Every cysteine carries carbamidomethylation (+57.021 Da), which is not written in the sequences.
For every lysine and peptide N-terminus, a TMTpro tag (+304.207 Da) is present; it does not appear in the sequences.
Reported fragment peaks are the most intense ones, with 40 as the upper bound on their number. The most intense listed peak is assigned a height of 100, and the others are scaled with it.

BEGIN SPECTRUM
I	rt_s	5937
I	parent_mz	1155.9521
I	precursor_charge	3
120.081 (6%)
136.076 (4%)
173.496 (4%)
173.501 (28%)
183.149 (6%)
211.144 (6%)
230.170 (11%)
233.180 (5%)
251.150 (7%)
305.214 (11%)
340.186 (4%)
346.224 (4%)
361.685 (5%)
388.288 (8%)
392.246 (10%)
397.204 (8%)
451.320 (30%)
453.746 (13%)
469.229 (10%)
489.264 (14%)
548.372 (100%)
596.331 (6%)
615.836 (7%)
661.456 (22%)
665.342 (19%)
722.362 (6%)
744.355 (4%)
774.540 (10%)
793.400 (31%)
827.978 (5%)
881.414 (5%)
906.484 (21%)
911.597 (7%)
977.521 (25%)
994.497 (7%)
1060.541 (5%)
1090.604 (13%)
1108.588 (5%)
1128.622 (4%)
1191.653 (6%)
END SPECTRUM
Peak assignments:
y1 451.320
y2 548.372
y3 661.456
y4 774.540
y5 911.597
y11++ 827.978
b1 392.246
b4 665.342
b5 722.362
b6 793.400
b7 906.484
b8 977.521
b9 1090.604
b10 1191.653
internal PL-CO 183.149
internal PL 211.144
internal HL 251.150
internal PLE 340.186
internal PLEE 469.229
internal PLEEFQ 744.355
imm. F 120.081
imm. Y 136.076
cleaved tag 305.214
Best candidate: SGTDGAIALTGVDDAYPLEEFQHLLPK
P(correct): 0.99
Calculated mass: 3464.8324 Da; Precursor error: +0.6 ppm; Share of listed intensity explained: 72%; Bond coverage: 14 of 26; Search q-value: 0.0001; Precursor neutral mass: 3464.834 Da; Residues whose order the peaks leave open: G2-D4, G11-Y16, P17-Q22

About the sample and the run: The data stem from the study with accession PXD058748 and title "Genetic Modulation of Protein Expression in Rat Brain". The sample was sourced from Rattus norvegicus. The sample: material: whole brain. Digest: trypsin. Note that the data were acquired on Orbitrap Fusion with HCD fragmentation.